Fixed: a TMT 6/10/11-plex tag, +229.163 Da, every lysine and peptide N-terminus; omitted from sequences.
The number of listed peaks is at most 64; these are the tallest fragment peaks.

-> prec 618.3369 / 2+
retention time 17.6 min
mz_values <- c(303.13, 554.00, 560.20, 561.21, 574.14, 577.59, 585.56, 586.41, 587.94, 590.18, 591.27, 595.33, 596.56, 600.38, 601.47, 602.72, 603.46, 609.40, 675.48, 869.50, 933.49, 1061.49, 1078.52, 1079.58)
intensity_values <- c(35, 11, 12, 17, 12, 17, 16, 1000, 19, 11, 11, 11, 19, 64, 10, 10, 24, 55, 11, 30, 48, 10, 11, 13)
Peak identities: 303.13 [y2] | 586.41 [b3-NH3] | 603.46 [b3] | 609.40 [parent-H2O^2] | 933.49 [b6]
Top hit: LLM(+15.99)NSEQR (leaning) or SLM(+15.99)VQEQR (doubtful)
The fragments do not clearly separate these candidates.
Precursor neutral mass: 1234.659 Da

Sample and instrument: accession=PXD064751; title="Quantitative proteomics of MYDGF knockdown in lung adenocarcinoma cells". Sample species: Homo sapiens. The digestion used trypsin. Instrument: Orbitrap Fusion Lumos (fragmentation by CID). MS2 resolution: low (0.5 m/z tolerance).